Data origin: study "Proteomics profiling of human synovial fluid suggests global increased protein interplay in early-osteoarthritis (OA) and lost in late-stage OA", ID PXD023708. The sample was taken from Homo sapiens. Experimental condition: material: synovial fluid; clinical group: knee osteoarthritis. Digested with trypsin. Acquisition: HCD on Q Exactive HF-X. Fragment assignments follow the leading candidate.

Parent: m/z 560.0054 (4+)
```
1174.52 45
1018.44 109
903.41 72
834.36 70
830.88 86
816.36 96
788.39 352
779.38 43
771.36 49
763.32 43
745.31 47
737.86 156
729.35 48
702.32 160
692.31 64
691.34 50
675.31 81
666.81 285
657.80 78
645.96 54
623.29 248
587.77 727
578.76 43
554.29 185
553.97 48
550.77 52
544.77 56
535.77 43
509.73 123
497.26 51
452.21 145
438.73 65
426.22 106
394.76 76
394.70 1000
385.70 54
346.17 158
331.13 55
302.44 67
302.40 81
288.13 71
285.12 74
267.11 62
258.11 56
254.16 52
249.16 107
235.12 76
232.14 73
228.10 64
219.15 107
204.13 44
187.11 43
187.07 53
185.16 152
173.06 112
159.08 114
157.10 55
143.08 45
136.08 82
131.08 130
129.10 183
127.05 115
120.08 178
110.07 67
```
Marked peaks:
- 232.14: y2 +GR
- 426.22: y3 +H[+57.0215]
- 554.29: y4 +Q
- 691.34: y5 +H
- 346.17: y5++
- 788.39: y6 +P
- 394.70: y6++
- 903.41: y7 +D
- 452.21: y7++
- 1018.44: y8 +D
- 509.73: y8++
- 1174.52: y10 +GV
- 587.77: y10++
- 623.29: y11++ +A
- 666.81: y12++ +S
- 702.32: y13++ +A
- 830.88: y16++ +DAA
- 173.06: b2 +GD
- 331.13: b4 +GT
- 763.32: b8
- 834.36: b9 +A
- 771.36: y6-NH3
- 578.76: y10-H2O++
- 657.80: y12-H2O++
- 745.31: b8-H2O
- 816.36: b9-H2O
- 129.10: internal GV-CO
- 131.08: internal GT-CO
- 143.08: internal AA
- 157.10: internal GV
- 159.08: internal GT
- 187.07: internal DA
- 235.12: internal PH
- 258.11: internal DAA
- 110.07: Imm-H
- 120.08: Imm-F
Possible peptides:
  GDGTFVDAAASAGVDDPHQH[+57.0215]GR (prob. 65%)
  GDGTFVDAAASAGVDDPH[+57.0215]QHGR (prob. 5%)
Neutral mass: 2235.992 Da